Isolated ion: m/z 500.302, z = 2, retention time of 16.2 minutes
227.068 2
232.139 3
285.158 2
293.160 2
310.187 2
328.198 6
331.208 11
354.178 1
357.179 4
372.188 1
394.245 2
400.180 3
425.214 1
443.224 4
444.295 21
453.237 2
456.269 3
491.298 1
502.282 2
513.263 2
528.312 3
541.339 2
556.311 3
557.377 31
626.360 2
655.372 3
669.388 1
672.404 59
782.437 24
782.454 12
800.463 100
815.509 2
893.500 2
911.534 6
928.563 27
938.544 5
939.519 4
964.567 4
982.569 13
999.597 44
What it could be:
1. AKQDLLVGR	0.99
Chemical formula: C43H78N14O13 | Calculated monoisotopic mass: 998.5873 Da | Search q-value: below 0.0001 | Taxon: Brucella abortus | Order taken from the database: G8-R9
Matched peaks:
ion	m/z
y2	232.139
b3-H2O	310.187
b3	328.198
y3	331.208
internal QDL	357.179
internal KQD	372.188
b4-H2O	425.214
b4	443.224
y4	444.295
y8-NH3^2	456.269
precursor-H2O^2	491.298
a5	528.312
b5	556.311
y5	557.377
y6-NH3	655.372
b6	669.388
y6	672.404
y7-H2O	782.454
y7	800.463
y8-NH3	911.534
y8	928.563
precursor	999.597

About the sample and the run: The sample was obtained from Brucella abortus. Recorded for this sample: material: cell lysate; extract: Strep-tag affinity pull-down of MpcA (MagStrep XT beads). Cleavage enzyme: trypsin. For these measurements the instrument was timsTOF Pro.